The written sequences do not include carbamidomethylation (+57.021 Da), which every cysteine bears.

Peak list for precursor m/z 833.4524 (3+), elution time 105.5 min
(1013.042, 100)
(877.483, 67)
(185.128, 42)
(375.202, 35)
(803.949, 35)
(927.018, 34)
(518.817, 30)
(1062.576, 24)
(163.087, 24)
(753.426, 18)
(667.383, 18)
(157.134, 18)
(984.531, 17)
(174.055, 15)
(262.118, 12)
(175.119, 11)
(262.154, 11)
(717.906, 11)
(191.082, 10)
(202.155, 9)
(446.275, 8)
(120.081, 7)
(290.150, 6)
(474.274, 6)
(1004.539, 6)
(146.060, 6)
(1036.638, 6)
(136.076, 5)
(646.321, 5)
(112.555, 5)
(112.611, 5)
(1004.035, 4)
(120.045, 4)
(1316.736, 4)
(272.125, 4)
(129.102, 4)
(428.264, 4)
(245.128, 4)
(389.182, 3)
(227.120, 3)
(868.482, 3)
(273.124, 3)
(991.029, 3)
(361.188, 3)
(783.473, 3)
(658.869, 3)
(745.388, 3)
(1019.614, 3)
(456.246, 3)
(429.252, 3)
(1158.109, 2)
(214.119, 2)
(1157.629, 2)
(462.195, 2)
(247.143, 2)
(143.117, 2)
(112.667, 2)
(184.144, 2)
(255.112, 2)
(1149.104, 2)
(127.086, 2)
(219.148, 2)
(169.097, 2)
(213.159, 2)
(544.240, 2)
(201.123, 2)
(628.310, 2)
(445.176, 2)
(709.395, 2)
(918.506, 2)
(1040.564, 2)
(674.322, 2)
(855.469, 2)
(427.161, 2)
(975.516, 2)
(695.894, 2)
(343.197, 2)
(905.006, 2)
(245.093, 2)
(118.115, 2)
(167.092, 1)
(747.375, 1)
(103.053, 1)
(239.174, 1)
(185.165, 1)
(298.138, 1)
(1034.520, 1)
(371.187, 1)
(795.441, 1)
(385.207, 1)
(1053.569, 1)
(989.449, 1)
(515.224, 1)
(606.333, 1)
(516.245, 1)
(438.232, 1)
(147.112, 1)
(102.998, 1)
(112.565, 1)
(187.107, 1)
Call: LAW(kyn)VGDVFTATPAEPRPLTSPLR [90%]
Modifications: oxidation to kynurenine on W3 | Precursor mass error: +1.0 ppm | Source protein: Protein PRRC2A (PRRC2A, P48634) | Position in protein: 789-811 | Residues the ladder does not order: L1-A2, P12-E14, P15-R16, P17-L22
Fragment assignments: 175.119 y1 | 783.473 y7 | 518.817 y9++ | 667.383 y12++ | 717.906 y13++ | 753.426 y14++ | 803.949 y15++ | 877.483 y16++ | 927.018 y17++ | 984.531 y18++ | 1013.042 y19++ | 1062.576 y20++ | 185.128 b2 | 375.202 b3 | 474.274 b4 | 646.321 b6 | 745.388 b7 | 1316.736 y12-NH3 | 658.869 y12-NH3++ | 709.395 y13-NH3++ | 795.441 y15-NH3++ | 868.482 y16-H2O++ | 918.506 y17-NH3++ | 1004.035 y19-H2O++ | 1053.569 y20-H2O++ | 1149.104 y21-NH3++ | 628.310 b6-H2O | 157.134 a2 | 446.275 a4 | 169.097 PA internal | 219.148 VF-CO internal | 247.143 VF internal | 262.118 AW(kyn) internal | 262.154 W(kyn)V-CO internal | 272.125 VGD internal | 290.150 W(kyn)V internal | 298.138 PAE internal | 361.188 AW(kyn)V internal | 462.195 W(kyn)VGD internal | 120.081 imm F | 1004.539 y19-H2O++ isotope

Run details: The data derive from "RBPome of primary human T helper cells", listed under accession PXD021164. Organism: Homo sapiens. Sample conditions: material: CD4+ T helper cells (TH0 culture); treatment: UV crosslinking; extract: oligo-dT RNA interactome capture eluate, RNase treated. Peptides were generated by digestion with trypsin. Instrument: Q Exactive HF; fragmentation: HCD.